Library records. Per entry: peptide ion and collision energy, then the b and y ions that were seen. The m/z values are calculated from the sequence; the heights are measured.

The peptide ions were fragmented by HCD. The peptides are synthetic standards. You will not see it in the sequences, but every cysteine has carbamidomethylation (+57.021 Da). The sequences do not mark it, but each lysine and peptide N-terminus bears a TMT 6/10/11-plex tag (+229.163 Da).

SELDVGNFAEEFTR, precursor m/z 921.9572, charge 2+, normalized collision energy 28
674.3558:999 b(4)
1169.5586:659 y(10)
446.2448:280 b(2)
773.4243:270 b(5)
559.3289:260 b(3)
552.2776:250 y(4)
1070.4901:240 y(9)
423.2350:180 y(3)
1397.6696:180 y(12)
1420.6793:180 b(11)
1291.6367:170 b(10)
175.1190:160 y(1)
1284.5854:160 y(11)
944.4886:130 b(7)
317.2022:110 b(1)
1091.5570:100 b(8)
1668.7954:100 b(13)
830.4457:90 b(6)
1162.5941:90 b(9)

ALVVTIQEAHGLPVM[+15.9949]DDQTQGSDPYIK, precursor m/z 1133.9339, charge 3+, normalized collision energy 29
749.4759:999 y(4)
674.8929:589 b(11)++
731.4350:390 b(12)++
376.2757:280 y(1)
1154.6982:260 b(9)
1461.8627:190 b(12)
646.3822:170 b(10)++
1008.5563:170 y(7)
1083.6611:170 b(8)
513.3598:160 b(3)
612.4282:140 b(4)
713.4759:130 b(5)
1326.1628:120 b(23)++
414.2914:110 b(2)
826.5599:110 b(6)
1348.7786:100 b(11)
829.4955:90 b(14)++
1018.0402:90 b(17)++
489.3598:80 y(2)
864.5028:80 y(5)
954.6185:80 b(7)
1291.7572:80 b(10)
969.9694:70 y(15)++
1237.6626:70 y(9)
1365.7212:70 y(10)
1480.7480:70 y(11)
301.2073:60 b(1)
960.5267:60 b(16)++
1938.9316:60 y(15)
903.0132:50 b(15)++
1136.6149:50 y(8)
951.5349:40 y(6)
1123.5516:40 y(18)++
1196.6227:40 b(20)++
1595.7750:40 y(12)
779.9614:30 b(13)++
1082.0695:20 b(18)++

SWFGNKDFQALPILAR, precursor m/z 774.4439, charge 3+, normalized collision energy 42
175.1190:999 y(1)
317.2022:769 b(1)
647.3532:639 b(7)++
569.3770:509 y(5)
784.9167:460 b(9)++
503.2816:380 b(2)
820.4353:350 b(10)++
1028.6251:340 y(9)
650.3500:200 b(3)
720.8875:190 b(8)++
821.4144:190 b(5)
246.1561:170 y(2)
359.2401:160 y(3)
707.3714:140 b(4)
753.4981:140 y(7)
682.4610:120 y(6)
876.9773:100 b(11)++
881.5567:80 y(8)
1143.6521:80 y(10)
589.8398:70 b(6)++
472.3242:60 y(4)
910.0250:30 y(14)++
836.4908:20 y(13)++
1003.0647:20 y(15)++

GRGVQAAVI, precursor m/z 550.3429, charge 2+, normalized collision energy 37
435.2614:999 b(7)++
484.7956:430 b(8)++
399.7428:280 b(6)++
869.5154:210 b(7)
231.1703:110 y(2)
364.2242:110 b(5)++
132.1019:60 y(1)
798.4783:60 b(6)
300.1950:30 b(4)++
727.4412:30 b(5)
968.5839:30 b(8)
443.2928:20 b(2)
599.3827:20 b(4)

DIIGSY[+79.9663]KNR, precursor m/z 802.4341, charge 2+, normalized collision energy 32
630.3392:999 y(8)++
345.1971:949 b(1)
458.2812:609 b(2)
571.3653:569 b(3)
175.1190:480 y(1)
1033.5029:450 y(6)
1259.6710:320 y(8)
1146.5870:260 y(7)
715.3782:250 b(8)++
1429.7493:210 b(8)
289.1619:110 y(2)
628.3867:110 b(4)
573.7971:90 y(7)++
646.4198:70 y(3)
976.4814:70 y(5)
517.2551:60 y(6)++
658.3568:40 b(7)++
1315.7063:30 b(7)